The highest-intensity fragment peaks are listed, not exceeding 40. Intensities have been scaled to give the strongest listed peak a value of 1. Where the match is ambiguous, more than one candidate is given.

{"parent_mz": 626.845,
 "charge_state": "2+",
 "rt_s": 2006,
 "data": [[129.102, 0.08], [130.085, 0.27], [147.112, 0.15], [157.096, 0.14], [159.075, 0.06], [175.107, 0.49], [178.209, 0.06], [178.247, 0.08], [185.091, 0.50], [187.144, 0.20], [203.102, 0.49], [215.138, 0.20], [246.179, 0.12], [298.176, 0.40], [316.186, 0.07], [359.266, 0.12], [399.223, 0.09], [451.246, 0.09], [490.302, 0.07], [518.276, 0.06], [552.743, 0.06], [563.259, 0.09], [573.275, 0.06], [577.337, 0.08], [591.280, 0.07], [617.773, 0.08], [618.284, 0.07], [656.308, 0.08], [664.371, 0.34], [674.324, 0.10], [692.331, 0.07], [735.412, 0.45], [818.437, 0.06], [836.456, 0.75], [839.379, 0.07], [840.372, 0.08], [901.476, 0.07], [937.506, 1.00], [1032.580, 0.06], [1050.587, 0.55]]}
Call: TTLTTASSMLVK
Match confidence: 99%
Chemical formula: C53H97N13O19S
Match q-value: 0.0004
Precursor neutral mass: 1251.675 Da
Order taken from the database: none
Ions assigned: 147.112 (y1), 246.179 (y2), 359.266 (y3), 490.302 (y4), 577.337 (y5), 664.371 (y6), 735.412 (y7), 836.456 (y8), 937.506 (y9), 1050.587 (y10), 203.102 (b2), 316.186 (b3), 518.276 (b5), 129.102 (y1-H2O), 130.085 (y1-NH3), 818.437 (y8-H2O), 1032.580 (y10-H2O), 185.091 (b2-H2O), 298.176 (b3-H2O), 399.223 (b4-H2O), 175.107 (a2), 159.075 (int AS), 187.144 (int TL-CO), 215.138 (int TL)

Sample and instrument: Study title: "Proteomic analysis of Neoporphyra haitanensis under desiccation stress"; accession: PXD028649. Organism: Pyropia haitanensis. Sample conditions: material: thalli; treatment: hydrated (control). The proteins underwent trypsin digestion. Instrument used: Orbitrap Fusion Lumos. Fragmentation used: HCD.